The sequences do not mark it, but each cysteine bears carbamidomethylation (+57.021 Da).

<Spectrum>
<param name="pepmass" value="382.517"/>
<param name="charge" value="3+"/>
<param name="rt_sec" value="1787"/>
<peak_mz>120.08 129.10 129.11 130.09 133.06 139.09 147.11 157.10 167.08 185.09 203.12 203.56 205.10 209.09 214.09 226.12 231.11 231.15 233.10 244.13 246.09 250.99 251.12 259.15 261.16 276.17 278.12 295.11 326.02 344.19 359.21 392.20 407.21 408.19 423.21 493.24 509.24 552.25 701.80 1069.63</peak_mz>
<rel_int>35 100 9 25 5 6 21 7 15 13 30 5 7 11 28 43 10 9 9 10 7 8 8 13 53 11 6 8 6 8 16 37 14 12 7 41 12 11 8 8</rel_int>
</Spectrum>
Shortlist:
#1 KFM[Oxidation]ETTMNK: 90%
#2 KFMETTM[Oxidation]NK: 5%
The doubt is over which residue is modified.
Mods: oxidation on M3
Molecular formula: C48H80N12O16S2
Protein: Guanylate-binding protein 6 (GBP6, Q6ZN66)
Taxon: Homo sapiens
Stretches of unproven order: K1-F2
Annotation (top candidate): y1 = 147.11; y2 = 261.16; y3 = 392.20; y4 = 493.24; b2 = 276.17; b3 = 423.21; b4 = 552.25; y1-18 = 129.10; y1-17 = 130.09; y2-17 = 244.13; b2-17 = 259.15; b3-64 = 359.21; imm(F) = 120.08

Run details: The sample was prepared from Homo sapiens. Cleavage enzyme: trypsin. Acquired with HCD fragmentation.